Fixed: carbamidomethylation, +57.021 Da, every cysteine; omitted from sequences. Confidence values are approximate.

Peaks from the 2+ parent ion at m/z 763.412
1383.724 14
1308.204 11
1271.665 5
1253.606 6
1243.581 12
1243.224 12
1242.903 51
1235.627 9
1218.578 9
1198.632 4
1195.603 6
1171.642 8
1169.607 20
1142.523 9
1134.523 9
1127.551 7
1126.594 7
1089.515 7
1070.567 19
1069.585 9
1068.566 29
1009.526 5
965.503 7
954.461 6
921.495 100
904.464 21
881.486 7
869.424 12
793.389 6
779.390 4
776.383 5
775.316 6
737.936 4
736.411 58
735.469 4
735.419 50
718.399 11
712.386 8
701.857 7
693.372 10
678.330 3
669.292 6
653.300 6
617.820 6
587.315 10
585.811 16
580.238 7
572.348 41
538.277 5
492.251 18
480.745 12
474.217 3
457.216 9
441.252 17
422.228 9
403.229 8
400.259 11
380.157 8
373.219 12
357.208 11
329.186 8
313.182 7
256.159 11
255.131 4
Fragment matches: 357.208 b4; 400.259 y3; 492.251 internal YATR; 572.348 y5; 587.315 b6-H2O; 718.399 y6-NH3; 735.419 y6; 904.464 y7-NH3; 921.495 y7; 954.461 b8; 1068.566 y8; 1169.607 y9; 1253.606 y10-NH3; 1383.724 y11
Match: AALTTFWYATRPK
Probability: 99%
Molecular formula: C73H108N18O18 | Theoretical neutral mass: 1524.8089 Da | Cleavages seen: 7 of 12 | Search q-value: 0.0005 | From protein: Long-chain-fatty-acid--CoA ligase 1 (Acsl1, P41216) | Location: 37-49 | Termini: one end was not made by the enzyme | Order not shown by the fragments: L3-T4, A9-T10, R11-K13

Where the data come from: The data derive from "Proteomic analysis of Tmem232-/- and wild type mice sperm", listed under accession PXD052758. Sample organism: Mus musculus. Conditions of this sample: material: sperm from caudal epididymis; time: 8 weeks old; multiplexed genotypes: Tmem232 knockout and wild type. Digestion of the proteins employed trypsin. Mass spectrometer used: timsTOF Pro. Note that fragments of known charge are reported as if singly charged.